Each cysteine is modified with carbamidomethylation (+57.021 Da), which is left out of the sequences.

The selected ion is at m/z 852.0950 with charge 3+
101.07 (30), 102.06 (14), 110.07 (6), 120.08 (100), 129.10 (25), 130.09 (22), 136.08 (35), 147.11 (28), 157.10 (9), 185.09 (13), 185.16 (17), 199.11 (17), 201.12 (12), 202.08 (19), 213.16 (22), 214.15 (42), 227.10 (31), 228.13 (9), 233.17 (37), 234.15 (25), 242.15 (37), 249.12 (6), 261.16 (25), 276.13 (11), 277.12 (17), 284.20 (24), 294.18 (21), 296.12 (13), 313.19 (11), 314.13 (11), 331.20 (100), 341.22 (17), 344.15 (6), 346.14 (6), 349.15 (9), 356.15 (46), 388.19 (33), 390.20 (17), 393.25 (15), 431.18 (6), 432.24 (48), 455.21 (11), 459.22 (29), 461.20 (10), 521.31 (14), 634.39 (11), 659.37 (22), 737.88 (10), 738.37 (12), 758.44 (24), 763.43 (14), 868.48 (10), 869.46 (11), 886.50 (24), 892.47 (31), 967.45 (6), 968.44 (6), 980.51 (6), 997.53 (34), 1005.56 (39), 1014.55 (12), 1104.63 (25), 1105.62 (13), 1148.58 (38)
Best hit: LFEFSLDDLPSEFQQVNITPSK
Probability: 99%
Modified residues: none | Theoretical neutral mass: 2553.2639 Da | From protein: Disintegrin and metalloproteinase domain-containing protein 22 (ADAM22, Q9P0K1) | Position in protein: 192-213 | Species: Homo sapiens | Neutral mass: 2553.263 Da
Ions assigned:
101.07 30 imm(Q)
102.06 14 imm(E)
110.07 6 unassigned
120.08 100 imm(F)
129.10 25 y1-H2O
130.09 22 y1-NH3
136.08 35 unassigned
147.11 28 y1
157.10 9 y3-H2O^2+
185.09 13 internal PS
185.16 17 unassigned
199.11 17 internal TP
201.12 12 internal SL
202.08 19 unassigned
213.16 22 unassigned
214.15 42 unassigned
227.10 31 unassigned
228.13 9 internal QV
233.17 37 a2
234.15 25 y2
242.15 37 unassigned
249.12 6 internal FE-CO
261.16 25 b2
276.13 11 internal FQ
277.12 17 internal FE
284.20 24 unassigned
294.18 21 unassigned
296.12 13 internal PSE-H2O
313.19 11 y3-H2O
314.13 11 internal PSE
331.20 100 y3
341.22 17 unassigned
344.15 6 internal LDD
346.14 6 unassigned
349.15 9 unassigned
356.15 46 unassigned
388.19 33 unassigned
390.20 17 b3
393.25 15 unassigned
431.18 6 internal SLDD
432.24 48 y4
455.21 11 unassigned
459.22 29 unassigned
461.20 10 internal PSEF
521.31 14 unassigned
634.39 11 unassigned
659.37 22 y6
737.88 10 y13^2+
738.37 12 y13^2+ isotope
758.44 24 y7
763.43 14 unassigned
868.48 10 y8-H2O
869.46 11 y8-NH3
886.50 24 y8
892.47 31 unassigned
967.45 6 b8
968.44 6 unassigned
980.51 6 unassigned
997.53 34 y9-NH3
1005.56 39 unassigned
1014.55 12 y9
1104.63 25 unassigned
1105.62 13 unassigned
1148.58 38 unassigned

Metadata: The sample comes from Homo sapiens. The sample: material: cerebrospinal fluid; method: label-free nanoLC-MS/MS, Q Exactive DDA Top12. The peptide ions were fragmented by HCD.